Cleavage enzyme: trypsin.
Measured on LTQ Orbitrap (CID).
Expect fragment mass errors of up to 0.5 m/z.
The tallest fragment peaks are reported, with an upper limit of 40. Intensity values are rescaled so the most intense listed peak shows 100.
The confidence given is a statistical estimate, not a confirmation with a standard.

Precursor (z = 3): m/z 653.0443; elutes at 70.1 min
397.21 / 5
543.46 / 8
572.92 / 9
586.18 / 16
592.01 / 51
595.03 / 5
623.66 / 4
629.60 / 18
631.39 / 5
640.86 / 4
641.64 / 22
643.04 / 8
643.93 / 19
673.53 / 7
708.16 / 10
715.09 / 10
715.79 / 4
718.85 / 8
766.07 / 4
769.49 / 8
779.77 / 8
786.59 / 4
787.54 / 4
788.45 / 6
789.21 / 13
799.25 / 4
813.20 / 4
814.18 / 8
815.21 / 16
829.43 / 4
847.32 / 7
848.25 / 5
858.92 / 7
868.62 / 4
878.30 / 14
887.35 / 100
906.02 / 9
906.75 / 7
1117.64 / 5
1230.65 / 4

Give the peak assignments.
543.46 = y5, 572.92 = y15^3, 592.01 = y16^3, 595.03 = b11^2, 629.60 = y17^3, 708.16 = b13^2, 715.09 = y12^2, 769.49 = y7, 779.77 = y13^2, 813.20 = b15^2, 815.21 = y14^2, 868.62 = y8, 878.30 = y16-18^2 or y16-17^2, 887.35 = y16^2, 906.02 = b17^2

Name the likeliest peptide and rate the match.
  ALGSAEKFREVILPLADK: 0.99

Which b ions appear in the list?
b11, b13, b15 and b17.

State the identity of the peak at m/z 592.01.
At m/z 592.01 the ion is y16^3, which denotes the last 16 residues (GSAEKFREVILPLADK), charge 3+.